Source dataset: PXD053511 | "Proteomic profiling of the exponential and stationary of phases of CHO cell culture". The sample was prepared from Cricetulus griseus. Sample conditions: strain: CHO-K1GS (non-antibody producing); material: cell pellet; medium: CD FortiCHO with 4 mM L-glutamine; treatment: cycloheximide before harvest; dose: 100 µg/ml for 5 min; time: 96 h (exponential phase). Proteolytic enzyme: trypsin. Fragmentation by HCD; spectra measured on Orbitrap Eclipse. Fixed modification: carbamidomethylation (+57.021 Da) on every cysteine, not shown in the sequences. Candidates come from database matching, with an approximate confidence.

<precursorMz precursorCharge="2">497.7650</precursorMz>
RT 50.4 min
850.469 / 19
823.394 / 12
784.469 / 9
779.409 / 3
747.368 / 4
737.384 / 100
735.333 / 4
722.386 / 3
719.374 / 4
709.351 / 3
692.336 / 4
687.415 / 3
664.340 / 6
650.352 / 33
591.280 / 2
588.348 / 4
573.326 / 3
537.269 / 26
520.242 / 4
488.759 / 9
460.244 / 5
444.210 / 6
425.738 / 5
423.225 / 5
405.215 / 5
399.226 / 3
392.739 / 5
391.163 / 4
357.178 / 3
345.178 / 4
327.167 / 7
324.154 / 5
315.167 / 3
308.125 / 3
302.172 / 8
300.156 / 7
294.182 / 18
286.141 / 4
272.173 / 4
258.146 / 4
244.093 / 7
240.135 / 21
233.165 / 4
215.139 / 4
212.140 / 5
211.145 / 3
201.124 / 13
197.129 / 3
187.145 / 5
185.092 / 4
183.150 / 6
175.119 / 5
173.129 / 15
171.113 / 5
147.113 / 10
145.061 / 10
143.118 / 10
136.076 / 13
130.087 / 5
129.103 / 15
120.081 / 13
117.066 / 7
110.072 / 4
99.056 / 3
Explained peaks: 147.113 y1 +K | 294.182 y2 +F | 423.225 y3 +E | 537.269 y4 +N | 650.352 y5 +I | 737.384 y6 +S | 850.469 y7 +L | 425.738 y7 2+ | 145.061 b2 +GS | 258.146 b3 +L | 345.178 b4 +S | 129.103 y1-H2O | 130.087 y1-NH3 | 405.215 y3-H2O | 520.242 y4-NH3 | 719.374 y6-H2O | 460.244 y8-H2O 2+ | 240.135 b3-H2O | 327.167 b4-H2O | 117.066 a2 | 488.759 p-H2O 2+ | 173.129 int. SL-CO | 201.124 int. SL | 244.093 int. NE | 315.167 int. SIN | 357.178 int. INE | 391.163 int. NEF | 444.210 int. SINE | 120.081 immonium F
Rank 1: GSLSINEFK (prob. 99%)
Monoisotopic mass: 993.5131 Da
Precursor mass error: +2.3 ppm
Share of listed intensity explained: 69%
Cleavages seen: 7 of 8
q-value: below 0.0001
Precursor neutral mass: 993.515 Da
Order not shown by the fragments: G1-S2